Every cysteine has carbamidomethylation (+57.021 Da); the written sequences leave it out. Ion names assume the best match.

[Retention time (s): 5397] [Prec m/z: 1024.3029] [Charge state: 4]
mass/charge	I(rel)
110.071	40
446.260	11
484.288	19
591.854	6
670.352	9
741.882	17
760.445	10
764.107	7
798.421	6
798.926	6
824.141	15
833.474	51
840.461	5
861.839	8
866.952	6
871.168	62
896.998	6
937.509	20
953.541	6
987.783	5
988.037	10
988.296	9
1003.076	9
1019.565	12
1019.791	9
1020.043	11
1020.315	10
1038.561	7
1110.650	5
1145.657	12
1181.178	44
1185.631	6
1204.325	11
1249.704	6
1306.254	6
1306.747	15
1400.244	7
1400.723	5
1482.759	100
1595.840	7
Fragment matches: 670.352 is y6+ | 840.461 is y8+ | 937.509 is y9+ | 1038.561 is y10+ | 1185.631 is y11+ | 1482.759 is y14+ | 741.882 is y14++ | 1595.840 is y15+ | 798.421 is y15++ | 866.952 is y16++ | 484.288 is b4+ | 591.854 is b10++ | 760.445 is b13++ | 896.998 is b15++ | 953.541 is b16++ | 1003.076 is b17++ | 1145.657 is b20++ | 764.107 is b20+++ | 1181.178 is b21++ | 1249.704 is b22++ | 833.474 is b22+++ | 1306.254 is b23++ | 871.168 is b23+++ | 1019.565 is precursor-H2O++++ | 110.071 is imm. H | 798.926 is y15++ iso1 | 1306.747 is b23++ iso1
What it could be:
- LRVDPVNFKLLSHCLLVTLAAHLPAEFTPAVHASLDK as its M+1 isotope (fairly high, 90%)
Chemical formula: C188H302N50O50S
Backbone bonds with an ion: 15 of 36
Precursor neutral mass: 4093.182 Da (M+1 peak)
Order not fixed by the main ion series: L1-D4, P5-L10, L11-H13, C14-L15, T18-A20, P24-E26, A30-V31, H32-K37

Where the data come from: Biological source: Homo sapiens. The proteins underwent trypsin digestion. Method used for fragmentation: HCD.